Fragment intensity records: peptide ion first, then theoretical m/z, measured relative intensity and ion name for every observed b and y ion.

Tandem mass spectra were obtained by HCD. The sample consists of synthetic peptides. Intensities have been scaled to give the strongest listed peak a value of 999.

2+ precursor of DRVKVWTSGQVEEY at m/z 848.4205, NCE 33
182.081	999	y1
272.135	266	b2
311.124	148	y2
371.204	185	b3
440.166	80	y3
443.251	49	b7++
486.767	45	b8++
499.299	524	b4
515.277	93	b9++
539.235	22	y4
579.307	643	b10++
598.367	580	b5
628.841	274	b11++
693.362	247	b12++
757.884	162	b13++
784.446	344	b6
885.494	155	b7
972.526	101	b8
1029.548	153	b9
1157.606	302	b10
1256.675	96	b11
1385.717	61	b12

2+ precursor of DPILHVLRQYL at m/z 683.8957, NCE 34
132.102	43	y1
213.087	302	b2
295.165	48	y2
326.171	572	b3
423.224	16	y3
439.255	150	b4
464.772	415	y7++
472.787	55	b8++
521.314	211	y8++
536.817	119	b9++
576.314	131	b5
577.856	56	y9++
579.325	162	y4
618.348	76	b10++
626.382	444	y10++
675.382	141	b6
692.409	368	y5
788.466	26	b7
791.477	565	y6
928.536	999	y7
944.568	22	b8
1041.620	487	y8
1072.626	15	b9
1154.704	75	y9

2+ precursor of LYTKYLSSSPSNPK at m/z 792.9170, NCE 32
147.113	61	y1
244.166	438	y2
277.155	379	b2
358.208	70	y3
378.202	137	b3
445.241	16	y4
506.297	99	b4
542.293	445	y5
604.320	233	y11++
629.325	203	y6
654.843	170	y12++
669.361	273	b5
716.357	246	y7
736.375	76	y13++
782.445	114	b6
803.389	808	y8
869.477	34	b7
916.473	754	y9
956.509	25	b8
1043.541	57	b9
1079.537	999	y10
1207.632	181	y11
1227.626	11	b11
1308.679	201	y12
1341.668	49	b12

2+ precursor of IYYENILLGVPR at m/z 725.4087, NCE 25
175.119	33	y1
272.172	737	y2
277.155	552	b2
371.240	148	y3
428.262	774	y4
440.218	124	b3
441.282	4	y8++
541.346	482	y5
569.261	83	b4
587.335	118	y10++
654.430	858	y6
668.867	58	y11++
683.304	155	b5
767.514	205	y7
796.388	223	b6
881.557	456	y8
909.472	138	b7
1010.599	431	y9
1022.556	79	b8
1079.577	59	b9
1173.663	999	y10
1178.646	75	b10
1336.726	116	y11

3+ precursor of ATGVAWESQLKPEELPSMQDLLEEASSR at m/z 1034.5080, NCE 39
173.092	296	b2
175.119	321	y1
230.114	154	b3
262.151	134	y2
329.182	698	b4
349.183	270	y3
400.219	233	b5
420.220	845	y4
549.263	661	y5
586.298	184	b6
586.309	184	b11++
678.305	647	y6
715.341	207	b7
731.846	46	y13++
791.389	668	y7
802.373	53	b8
904.473	984	y8
930.432	41	b9
1019.500	537	y9
1030.004	20	y18++
1043.516	89	b10
1147.559	339	y10
1268.663	21	b12
1278.599	215	y11
1365.631	340	y12
1462.684	999	y13
1575.768	100	y14
1704.811	56	y15
1930.906	268	y17

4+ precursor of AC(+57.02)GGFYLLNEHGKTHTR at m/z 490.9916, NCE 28
175.119	44	y1
207.116	13	y3++
232.075	183	b2
276.167	23	y2
279.488	11	y7+++
289.096	15	b3
346.118	16	b4
350.198	17	y6++
360.516	21	y9+++
398.211	68	y10+++
413.226	34	y3
418.728	168	y7++
435.906	46	y11+++
483.249	75	y8++
490.260	85	y12+++
493.186	73	b5
514.273	65	y4
539.283	68	y13+++
540.271	516	y9++
558.290	42	y14+++
577.297	109	y15+++
596.813	999	y10++
630.641	56	y16+++
642.368	27	y5
653.355	781	y11++
656.250	107	b6
699.390	122	y6
734.886	582	y12++
769.334	37	b7
808.421	48	y13++
836.449	48	y7
836.931	41	y14++
865.442	26	y15++
965.491	8	y8
1079.534	19	y9

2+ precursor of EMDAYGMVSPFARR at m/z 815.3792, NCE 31
175.119	775	y1
261.090	76	b2
376.117	246	b3
447.154	178	b4
482.263	43	y8++
510.774	47	y9++
592.306	72	y10++
610.218	32	b5
627.824	999	y11++
646.378	115	y5
667.239	64	b6
685.338	36	y12++
733.410	149	y6
750.858	37	y13++
832.479	61	y7
1020.541	128	y9

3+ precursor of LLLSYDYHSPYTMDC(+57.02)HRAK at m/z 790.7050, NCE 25
147.113	76	y1
227.175	594	b2
671.341	118	y5
683.306	79	y11++
751.835	87	y12++
786.368	94	y6
833.367	136	y13++
890.880	205	y14++
972.412	210	y15++
1015.928	479	y16++
1072.470	999	y17++
1129.012	97	y18++
1278.572	112	y10

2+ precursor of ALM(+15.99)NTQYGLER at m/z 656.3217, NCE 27
175.119	192	y1
185.128	255	b2
304.162	223	y2
332.164	321	b3
417.246	91	y3
433.722	5	y7++
446.207	85	b4
474.267	603	y4
547.254	185	b5
564.261	842	y9++
620.803	192	y10++
637.330	735	y5
675.313	66	b6
765.389	583	y6
838.376	56	b7
866.437	420	y7
895.398	13	b8
980.480	999	y8
1008.482	29	b9
1127.515	344	y9
1137.525	47	b10

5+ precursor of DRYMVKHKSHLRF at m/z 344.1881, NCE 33
166.086	170	y1
272.135	984	b2
286.669	166	y4++
308.844	84	y7+++
322.187	217	y2
330.185	77	y5++
351.542	90	y8+++
384.565	101	y9+++
394.232	174	y6++
428.245	41	y10+++
435.199	463	b3
435.271	394	y3
462.762	999	y7++
526.809	286	y8++
566.239	45	b4
572.330	248	y4
576.343	71	y9++
659.362	846	y5
787.457	463	y6
924.516	125	y7

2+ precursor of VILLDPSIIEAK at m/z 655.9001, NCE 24
147.113	11	y1
213.160	860	b2
326.244	556	b3
347.193	40	y3
379.226	21	y7++
436.740	28	y8++
439.328	131	b4
460.277	46	y4
493.282	8	y9++
549.824	275	y10++
554.355	168	b5
573.361	4	y5
606.366	58	y11++
660.393	22	y6
738.440	3	b7
757.445	758	y7
851.524	16	b8
872.472	841	y8
964.608	12	b9
985.556	651	y9
1093.650	7	b10
1098.641	999	y10
1164.688	3	b11
1211.725	19	y11

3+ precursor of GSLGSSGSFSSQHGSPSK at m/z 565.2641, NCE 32
145.061	141	b2
147.113	169	y1
234.145	84	y2
258.145	71	b3
306.659	11	y6++
315.166	92	b4
331.198	453	y3
414.204	24	y8++
418.230	123	y4
457.720	96	y9++
475.251	257	y5
531.254	158	y10++
574.770	201	y11++
603.281	467	y12++
612.310	284	y6
646.797	537	y13++
690.313	427	y14++
718.824	999	y15++
740.369	68	y7
775.366	122	y16++
827.401	227	y8
914.433	524	y9
1061.501	209	y10
1148.533	89	y11
1205.555	91	y12
1292.587	38	y13

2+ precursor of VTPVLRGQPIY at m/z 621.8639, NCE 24
182.081	53	y1
201.123	226	b2
295.165	6	y2
298.176	4	b3
392.218	176	y3
397.245	8	b4
426.259	28	b8++
473.279	2	y8++
474.785	70	b9++
510.329	5	b5
520.277	2	y4
521.806	999	y9++
531.327	71	b10++
572.330	45	y10++
577.298	3	y5
666.430	12	b6
723.451	2	b7
733.399	14	y6
846.483	31	y7
851.510	106	b8
945.552	10	y8
1042.604	199	y9
1061.647	12	b10
1143.652	3	y10